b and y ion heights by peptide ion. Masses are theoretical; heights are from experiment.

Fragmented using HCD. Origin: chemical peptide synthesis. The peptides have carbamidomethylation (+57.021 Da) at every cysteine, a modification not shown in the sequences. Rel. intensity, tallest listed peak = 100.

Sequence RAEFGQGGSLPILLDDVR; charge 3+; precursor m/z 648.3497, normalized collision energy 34
175.119 71 y1
274.187 88 y2
389.214 42 y3
445.709 9 b9^2
470.777 28 y8^2
504.241 38 y4
561.278 12 b5
617.325 57 y5
689.337 26 b6
720.396 9 y14^2
730.409 70 y6
746.358 14 b7
803.379 22 b8
843.493 16 y7
890.411 67 b9
940.546 100 y8
1003.496 54 b10
1213.632 16 b12

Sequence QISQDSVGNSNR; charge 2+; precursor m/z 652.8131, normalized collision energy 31
175.119 11 y1
242.150 25 b2
329.182 11 b3
376.194 12 y3
490.237 11 y4
547.258 55 y5
646.327 19 y6
733.359 44 y7
848.386 42 y8
976.444 17 y9
1063.476 100 y10

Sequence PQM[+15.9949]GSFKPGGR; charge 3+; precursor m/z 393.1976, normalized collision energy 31
175.119 6 y1
193.611 27 y4^2
226.119 12 b2
232.140 2 y2
257.658 2 y5^2
289.162 14 y3
373.154 4 b3
374.709 1 y7^2
386.215 100 y4
403.219 3 y8^2
430.175 2 b4
476.737 4 y9^2
514.310 4 y5
517.208 4 b5
540.766 2 y10^2
661.378 2 y6
664.276 2 b6
792.371 1 b7
805.432 4 y8

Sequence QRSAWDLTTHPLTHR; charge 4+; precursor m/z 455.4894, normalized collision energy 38
175.119 21 y1
207.116 1 y3^2
285.167 7 b2
312.185 7 y5^2
372.199 14 b3
372.675 1 b6^2
380.714 10 y6^2
413.226 12 y3
431.238 3 y7^2
443.236 27 b4
481.762 4 y8^2
526.310 9 y4
538.304 2 y9^2
595.817 3 y10^2
623.362 100 y5
629.315 3 b5
744.342 17 b6
760.421 10 y6
861.469 6 y7
962.517 3 y8

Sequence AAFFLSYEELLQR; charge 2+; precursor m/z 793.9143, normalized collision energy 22
175.119 11 y1
290.150 25 b3
303.178 17 y2
416.262 10 y3
437.218 31 b4
550.302 43 b5
637.334 35 b6
649.343 21 y10^2
658.388 11 y5
722.877 25 y11^2
758.396 8 y12^2
787.431 41 y6
950.494 74 y7
1037.526 100 y8
1150.610 31 y9
1297.679 20 y10

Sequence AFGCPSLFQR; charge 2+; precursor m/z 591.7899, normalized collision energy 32
175.119 4 y1
219.113 20 b2
276.134 9 b3
303.178 2 y2
374.211 12 y6^2
436.165 3 b4
450.246 6 y3
454.226 5 y7^2
563.330 4 y4
650.362 7 y5
747.415 100 y6
907.445 6 y7
964.467 42 y8
1111.535 1 y9

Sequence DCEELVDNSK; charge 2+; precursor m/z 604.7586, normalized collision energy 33
147.113 76 y1
234.145 49 y2
276.065 81 b2
348.188 33 y3
463.215 100 y4
562.283 99 y5
675.367 72 y6
804.410 71 y7
933.452 86 y8